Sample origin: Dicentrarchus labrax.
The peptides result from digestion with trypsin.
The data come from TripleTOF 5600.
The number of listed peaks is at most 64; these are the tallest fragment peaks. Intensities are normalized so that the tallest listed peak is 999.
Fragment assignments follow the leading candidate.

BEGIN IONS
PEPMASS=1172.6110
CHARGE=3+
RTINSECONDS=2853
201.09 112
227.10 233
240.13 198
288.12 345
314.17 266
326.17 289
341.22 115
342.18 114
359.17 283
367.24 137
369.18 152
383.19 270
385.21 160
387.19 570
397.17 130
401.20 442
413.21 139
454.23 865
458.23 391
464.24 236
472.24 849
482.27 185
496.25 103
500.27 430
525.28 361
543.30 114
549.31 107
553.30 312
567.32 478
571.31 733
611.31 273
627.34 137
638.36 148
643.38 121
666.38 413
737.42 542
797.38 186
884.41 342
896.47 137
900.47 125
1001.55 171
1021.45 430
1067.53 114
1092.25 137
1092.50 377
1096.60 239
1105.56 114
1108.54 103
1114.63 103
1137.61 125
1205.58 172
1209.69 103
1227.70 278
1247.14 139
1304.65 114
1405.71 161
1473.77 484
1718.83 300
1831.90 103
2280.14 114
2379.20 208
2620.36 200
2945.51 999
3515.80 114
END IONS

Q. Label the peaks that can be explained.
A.
464.24  y4
611.31  y5 +F
797.38  y7 +AD
884.41  y8 +S
1021.45  y9 +H
1092.50  y10 +A
1205.58  y11 +I
1304.65  y12 +V
1405.71  y13 +T
1718.83  y16 +PSE
1831.90  y17 +L
2280.14  y21
2379.20  y22 +V
2620.36  y24 +QI
2945.51  y27 +PEV
387.19  b4
500.27  b5 +I
571.31  b6 +A
896.47  b9 +PEV
1137.61  b11 +QI
240.13  b3-H2O
369.18  b4-H2O
482.27  b5-H2O
553.30  b6-H2O
3515.80  precursor
227.10  int PE
288.12  int SAE
314.17  int AEI
326.17  int PEV
385.21  int AEIA
401.20  int SAEI
454.23  int PEVQ
567.32  int PEVQI
666.38  int PEVQIV

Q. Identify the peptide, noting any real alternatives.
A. VSAEIAPEVQIVAYTILPSETVIAHSADFSTEK, confident, 99%

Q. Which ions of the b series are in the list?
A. b4, b5, b6, b9 and b11.

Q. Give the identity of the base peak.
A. m/z 2945.51 is y27: the last 27 residues (PEVQIVAYTILPSETVIAHSADFSTEK), charge 1+.

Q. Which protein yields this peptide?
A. Alpha-2-macroglobulin (LOC127362163, A0A8P4KEH9), residues 541 to 573; it is shared, with other genes numbering 12.

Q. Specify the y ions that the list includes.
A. y4, y5, y7, y8, y9, y10, y11, y12, y13, y16, y17, y21, y22, y24 and y27.